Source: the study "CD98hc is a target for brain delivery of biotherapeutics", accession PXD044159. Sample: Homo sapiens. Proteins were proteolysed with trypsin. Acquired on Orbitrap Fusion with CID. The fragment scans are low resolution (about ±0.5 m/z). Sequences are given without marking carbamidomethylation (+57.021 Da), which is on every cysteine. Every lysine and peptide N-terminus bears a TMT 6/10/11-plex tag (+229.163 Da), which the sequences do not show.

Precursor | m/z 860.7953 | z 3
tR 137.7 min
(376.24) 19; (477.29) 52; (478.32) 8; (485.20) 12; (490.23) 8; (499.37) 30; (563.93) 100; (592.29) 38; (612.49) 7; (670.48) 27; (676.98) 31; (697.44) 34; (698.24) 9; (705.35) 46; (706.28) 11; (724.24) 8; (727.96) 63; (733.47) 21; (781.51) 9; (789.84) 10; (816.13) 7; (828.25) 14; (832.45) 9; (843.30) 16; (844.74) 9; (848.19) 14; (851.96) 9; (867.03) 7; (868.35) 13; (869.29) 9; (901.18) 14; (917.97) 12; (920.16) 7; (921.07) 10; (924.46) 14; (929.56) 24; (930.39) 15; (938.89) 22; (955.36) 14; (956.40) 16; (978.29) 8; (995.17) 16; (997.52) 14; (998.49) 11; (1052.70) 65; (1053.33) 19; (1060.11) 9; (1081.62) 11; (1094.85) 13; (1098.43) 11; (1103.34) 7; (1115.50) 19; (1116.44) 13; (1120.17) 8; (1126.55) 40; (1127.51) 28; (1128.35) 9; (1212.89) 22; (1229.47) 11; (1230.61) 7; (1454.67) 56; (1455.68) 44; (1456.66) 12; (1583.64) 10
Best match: LLIQYHEPELCSYLDTK - 99%
Explained intensity: 74%; Cleavages seen: 12 of 16
Assigned peaks: 376.24 y1, 477.29 y2, 478.32 y2 iso1, 490.23 b6-H2O++, 499.37 b6++, 563.93 b7++, 592.29 y3, 612.49 b8++, 670.48 y9-H2O++, 676.98 b9++, 697.44 b4, 698.24 b4 iso1, 705.35 y4, 706.28 y4 iso1, 724.24 b10-H2O++, 727.96 y10++, 733.47 b10++, 832.45 a5, 851.96 y12-H2O++, 868.35 y5, 869.29 y5 iso1, 929.56 b13-H2O++, 938.89 b13++, 955.36 y6, 995.17 b14++, 997.52 b6, 998.49 b6 iso1, 1052.70 b15++, 1103.34 b16++, 1115.50 y7, 1116.44 y7 iso1, 1126.55 b7, 1127.51 b7 iso1, 1454.67 y10, 1455.68 y10 iso1, 1583.64 y11